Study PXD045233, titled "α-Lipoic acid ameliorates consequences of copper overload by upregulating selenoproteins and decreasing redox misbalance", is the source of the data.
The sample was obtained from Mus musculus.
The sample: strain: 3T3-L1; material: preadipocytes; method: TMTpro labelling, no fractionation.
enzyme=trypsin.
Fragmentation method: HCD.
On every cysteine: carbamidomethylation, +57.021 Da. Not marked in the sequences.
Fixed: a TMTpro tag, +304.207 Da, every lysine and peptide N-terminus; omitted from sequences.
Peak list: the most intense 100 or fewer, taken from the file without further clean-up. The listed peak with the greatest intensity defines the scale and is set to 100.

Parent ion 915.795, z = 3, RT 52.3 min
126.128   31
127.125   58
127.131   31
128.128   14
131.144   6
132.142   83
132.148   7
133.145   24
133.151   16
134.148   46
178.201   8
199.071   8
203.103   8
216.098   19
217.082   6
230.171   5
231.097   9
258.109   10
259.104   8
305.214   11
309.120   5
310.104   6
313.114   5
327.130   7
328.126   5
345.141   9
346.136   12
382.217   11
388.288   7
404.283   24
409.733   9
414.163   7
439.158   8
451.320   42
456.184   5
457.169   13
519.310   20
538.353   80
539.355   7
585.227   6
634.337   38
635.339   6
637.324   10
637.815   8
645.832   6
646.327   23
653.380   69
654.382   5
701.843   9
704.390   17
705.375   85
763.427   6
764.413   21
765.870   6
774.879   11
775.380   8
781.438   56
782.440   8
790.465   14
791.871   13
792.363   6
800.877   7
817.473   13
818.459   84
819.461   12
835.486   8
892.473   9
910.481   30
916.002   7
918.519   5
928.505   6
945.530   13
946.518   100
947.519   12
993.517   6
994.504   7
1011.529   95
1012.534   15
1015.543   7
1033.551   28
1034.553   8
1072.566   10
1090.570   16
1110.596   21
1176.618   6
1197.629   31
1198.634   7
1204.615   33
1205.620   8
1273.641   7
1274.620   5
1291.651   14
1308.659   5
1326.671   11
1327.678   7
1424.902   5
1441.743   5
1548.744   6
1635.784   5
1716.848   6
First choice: VDN(+0.98)ALQSGNSQESVTEQDSK - 99%
Calculated monoisotopic mass: 2744.3598 Da
Matched intensity: 85%
Annotation:
ion	m/z
reporter	126.128
reporter	127.125
reporter	127.131
reporter	128.128
reporter	131.144
reporter	132.142
reporter	132.148
reporter	133.145
reporter	133.151
reporter	134.148
int(ES-H2O)	199.071
int(TE-CO)	203.103
int(QS)	216.098
int(ES)	217.082
int(TE)	231.097
int(QE)	258.109
int(SGN)	259.104
cleaved tag	305.214
int(SQE-H2O)	327.130
int(SQE)	345.141
int(SGNS)	346.136
y4-H2O^2	382.217
b1	404.283
y1	451.320
b2	519.310
y2	538.353
y2 isotope	539.355
b3	634.337
b3 isotope	635.339
y3	653.380
y3 isotope	654.382
b4	705.375
y4-H2O	763.427
y4-NH3	764.413
y4	781.438
y4 isotope	782.440
a5	790.465
b5	818.459
b5 isotope	819.461
y5-H2O	892.473
y5	910.481
a6	918.519
b6-H2O	928.505
b6	946.518
b6 isotope	947.519
y6-H2O	993.517
y6-NH3	994.504
y6	1011.529
y6 isotope	1012.534
b7-H2O	1015.543
b7	1033.551
b7 isotope	1034.553
b8-H2O	1072.566
b8	1090.570
y7	1110.596
a9	1176.618
y8	1197.629
y8 isotope	1198.634
b9	1204.615
b9 isotope	1205.620
b10-H2O	1273.641
b10-NH3	1274.620
b10	1291.651
y9-H2O	1308.659
y9	1326.671
y9 isotope	1327.678
b12	1548.744
b13	1635.784
b14-H2O	1716.848